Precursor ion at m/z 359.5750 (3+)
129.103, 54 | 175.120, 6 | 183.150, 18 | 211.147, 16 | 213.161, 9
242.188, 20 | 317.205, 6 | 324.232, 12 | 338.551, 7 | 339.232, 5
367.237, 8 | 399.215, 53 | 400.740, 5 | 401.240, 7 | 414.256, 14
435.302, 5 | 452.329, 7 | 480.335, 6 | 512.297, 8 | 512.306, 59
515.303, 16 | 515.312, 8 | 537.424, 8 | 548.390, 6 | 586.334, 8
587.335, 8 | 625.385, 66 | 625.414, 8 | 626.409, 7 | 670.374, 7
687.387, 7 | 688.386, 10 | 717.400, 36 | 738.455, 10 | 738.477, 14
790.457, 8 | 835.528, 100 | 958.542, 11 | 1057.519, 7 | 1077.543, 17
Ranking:
1. LKPIILSHR (prob. 0.99)
Mods: none | Elemental formula: C50H89N15O11 | Bond coverage: 6 of 8 | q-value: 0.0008 | Source protein: tyrosine--tRNA ligase (CHLRE_03g145727v5, A0A2K3DVA7) | Protein positions: 243-251 | Order not shown by the fragments: L1-K2, S7-H8
Peak assignments:
| m/z | ion |
|---|---|
| 175.120 | y1 |
| 183.150 | internal PI-CO |
| 211.147 | internal PI |
| 242.188 | b2 |
| 324.232 | internal PII |
| 339.232 | b3 |
| 399.215 | y3 |
| 435.302 | b4-NH3 |
| 452.329 | b4 |
| 512.297 | y4 |
| 548.390 | b5-NH3 |
| 625.385 | y5 |
| 738.455 | y6 |
| 835.528 | y7 |

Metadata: The analysed material came from Chlamydomonas reinhardtii. Sample details: strain: CC-2895 6145c mt-; genotype: wild type; material: cells; medium: Tris-acetate-phosphate (TAP); time: mid-log phase; treatment: N-propargylmaleimide labelling. Cleaved with trypsin. Analysis was carried out on TripleTOF 5600.